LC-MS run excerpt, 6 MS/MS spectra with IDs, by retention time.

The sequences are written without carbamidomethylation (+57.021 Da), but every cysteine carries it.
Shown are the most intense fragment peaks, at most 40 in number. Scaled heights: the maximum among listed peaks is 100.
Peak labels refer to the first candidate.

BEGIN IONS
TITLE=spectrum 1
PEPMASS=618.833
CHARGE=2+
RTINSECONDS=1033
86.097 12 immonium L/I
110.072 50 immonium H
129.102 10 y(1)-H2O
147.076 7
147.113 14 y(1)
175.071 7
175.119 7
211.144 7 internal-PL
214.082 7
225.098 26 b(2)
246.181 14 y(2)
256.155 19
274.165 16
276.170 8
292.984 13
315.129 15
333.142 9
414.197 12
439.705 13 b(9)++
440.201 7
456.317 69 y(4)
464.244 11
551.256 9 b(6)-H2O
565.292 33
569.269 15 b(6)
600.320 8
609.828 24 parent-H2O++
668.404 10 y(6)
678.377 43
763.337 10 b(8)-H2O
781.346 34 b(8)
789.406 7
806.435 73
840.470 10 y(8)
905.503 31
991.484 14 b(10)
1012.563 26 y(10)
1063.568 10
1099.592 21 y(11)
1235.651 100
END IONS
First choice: HSATTAPDPLVK
Confidence in the match: 99%

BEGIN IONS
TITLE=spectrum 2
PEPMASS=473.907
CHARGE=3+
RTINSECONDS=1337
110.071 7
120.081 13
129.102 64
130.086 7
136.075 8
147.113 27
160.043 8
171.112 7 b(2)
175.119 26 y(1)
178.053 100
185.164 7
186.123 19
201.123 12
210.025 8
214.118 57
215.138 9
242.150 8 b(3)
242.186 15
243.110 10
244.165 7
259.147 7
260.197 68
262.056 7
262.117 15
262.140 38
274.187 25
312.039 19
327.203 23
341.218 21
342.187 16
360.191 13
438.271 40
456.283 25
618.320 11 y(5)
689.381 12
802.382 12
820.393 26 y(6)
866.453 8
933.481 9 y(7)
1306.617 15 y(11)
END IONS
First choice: IGANMIW(ox)DAEKR
Confidence in the match: 85%
Close rivals: IGANM(ox)IWDAEKR - 5%
Positional isomers that this scan does not fully resolve.

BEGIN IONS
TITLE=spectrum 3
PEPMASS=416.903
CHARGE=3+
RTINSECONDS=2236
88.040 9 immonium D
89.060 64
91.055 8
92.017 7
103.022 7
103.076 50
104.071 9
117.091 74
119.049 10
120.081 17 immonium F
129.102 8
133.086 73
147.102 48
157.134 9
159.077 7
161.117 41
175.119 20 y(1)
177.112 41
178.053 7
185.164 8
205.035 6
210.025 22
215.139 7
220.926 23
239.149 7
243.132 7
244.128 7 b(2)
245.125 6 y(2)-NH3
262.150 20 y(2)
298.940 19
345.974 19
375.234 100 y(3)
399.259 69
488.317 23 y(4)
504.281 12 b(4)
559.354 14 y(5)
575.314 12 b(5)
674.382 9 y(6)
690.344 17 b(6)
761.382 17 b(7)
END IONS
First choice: KDFIADAILSR
Confidence in the match: 99%

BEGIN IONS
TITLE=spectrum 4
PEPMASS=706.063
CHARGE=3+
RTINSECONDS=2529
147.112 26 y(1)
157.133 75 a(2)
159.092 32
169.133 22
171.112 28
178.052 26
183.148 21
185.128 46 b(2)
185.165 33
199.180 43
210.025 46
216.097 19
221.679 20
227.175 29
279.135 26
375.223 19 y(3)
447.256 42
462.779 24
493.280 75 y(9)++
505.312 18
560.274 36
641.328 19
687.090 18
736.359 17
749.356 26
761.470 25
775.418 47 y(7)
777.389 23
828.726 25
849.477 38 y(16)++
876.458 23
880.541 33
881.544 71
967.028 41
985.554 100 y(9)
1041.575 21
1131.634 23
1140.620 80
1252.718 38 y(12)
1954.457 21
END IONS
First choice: ALAYM(ox)GLKPGIPLTEVAIDK
Confidence in the match: 90%

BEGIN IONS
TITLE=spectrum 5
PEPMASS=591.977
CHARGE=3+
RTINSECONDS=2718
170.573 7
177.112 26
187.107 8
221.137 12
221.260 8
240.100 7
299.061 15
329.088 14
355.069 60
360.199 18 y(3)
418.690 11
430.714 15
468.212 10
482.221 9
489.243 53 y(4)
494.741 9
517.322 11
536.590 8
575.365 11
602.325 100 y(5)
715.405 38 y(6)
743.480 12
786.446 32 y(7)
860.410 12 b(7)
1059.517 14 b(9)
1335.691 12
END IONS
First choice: M(ox)LQQTIEQALLEQGR
Confidence in the match: 90%

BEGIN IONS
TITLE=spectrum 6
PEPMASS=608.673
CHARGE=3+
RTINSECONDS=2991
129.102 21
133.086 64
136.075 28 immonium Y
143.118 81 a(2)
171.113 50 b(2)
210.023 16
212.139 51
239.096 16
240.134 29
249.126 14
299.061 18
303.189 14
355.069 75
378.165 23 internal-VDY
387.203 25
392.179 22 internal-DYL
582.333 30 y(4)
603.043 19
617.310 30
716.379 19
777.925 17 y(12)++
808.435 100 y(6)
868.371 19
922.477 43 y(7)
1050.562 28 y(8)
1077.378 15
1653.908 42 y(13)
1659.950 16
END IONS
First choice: AVVDYLIKNPEFFIR
Confidence in the match: 90%

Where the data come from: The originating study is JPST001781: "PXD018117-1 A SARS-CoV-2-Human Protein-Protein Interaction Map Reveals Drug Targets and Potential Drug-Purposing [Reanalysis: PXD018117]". The enzyme used for digestion was trypsin. Spectra were acquired on Q Exactive Plus.